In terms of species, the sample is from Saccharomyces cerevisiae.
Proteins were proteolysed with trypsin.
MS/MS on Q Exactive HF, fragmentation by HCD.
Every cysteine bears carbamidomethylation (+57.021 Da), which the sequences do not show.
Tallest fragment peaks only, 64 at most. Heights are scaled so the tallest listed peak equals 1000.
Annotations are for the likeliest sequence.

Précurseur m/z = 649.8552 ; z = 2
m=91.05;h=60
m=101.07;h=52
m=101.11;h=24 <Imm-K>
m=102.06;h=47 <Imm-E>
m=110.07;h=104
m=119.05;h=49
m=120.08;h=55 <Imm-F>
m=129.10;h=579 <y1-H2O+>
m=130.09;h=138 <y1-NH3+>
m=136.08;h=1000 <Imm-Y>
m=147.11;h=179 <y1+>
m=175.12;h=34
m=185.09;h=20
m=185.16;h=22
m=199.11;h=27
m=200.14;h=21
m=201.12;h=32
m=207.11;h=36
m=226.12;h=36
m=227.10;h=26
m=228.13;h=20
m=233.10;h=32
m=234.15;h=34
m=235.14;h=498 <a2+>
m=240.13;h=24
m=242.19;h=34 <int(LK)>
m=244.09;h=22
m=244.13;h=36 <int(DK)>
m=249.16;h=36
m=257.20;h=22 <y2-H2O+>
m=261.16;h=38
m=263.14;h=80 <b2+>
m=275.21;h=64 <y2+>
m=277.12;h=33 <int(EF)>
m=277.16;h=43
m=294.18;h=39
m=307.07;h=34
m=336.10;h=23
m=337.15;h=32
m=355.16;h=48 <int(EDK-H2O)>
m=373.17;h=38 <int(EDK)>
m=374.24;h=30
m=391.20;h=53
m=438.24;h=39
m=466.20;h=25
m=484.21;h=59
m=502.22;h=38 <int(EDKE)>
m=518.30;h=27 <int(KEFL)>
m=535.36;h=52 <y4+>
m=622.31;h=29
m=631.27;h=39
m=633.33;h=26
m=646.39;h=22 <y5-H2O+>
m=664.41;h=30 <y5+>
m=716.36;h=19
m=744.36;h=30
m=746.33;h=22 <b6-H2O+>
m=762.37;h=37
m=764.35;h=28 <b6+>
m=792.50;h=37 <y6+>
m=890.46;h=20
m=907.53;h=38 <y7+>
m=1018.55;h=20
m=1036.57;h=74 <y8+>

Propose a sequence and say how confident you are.
1. YVEDKEFLKK (confidence 0.99)

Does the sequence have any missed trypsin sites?
Missed cleavages: 2; C-terminal to K5 and K9.

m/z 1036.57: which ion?
The signal at m/z 1036.57 is annotated y8+: the last 8 residues (EDKEFLKK), charge 1+.

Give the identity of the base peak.
m/z: 136.08 | Ion: Imm-Y | Description: the immonium ion of tyrosine

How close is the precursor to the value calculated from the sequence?
We calculate m/z 649.8532, so the error is +3.1 ppm.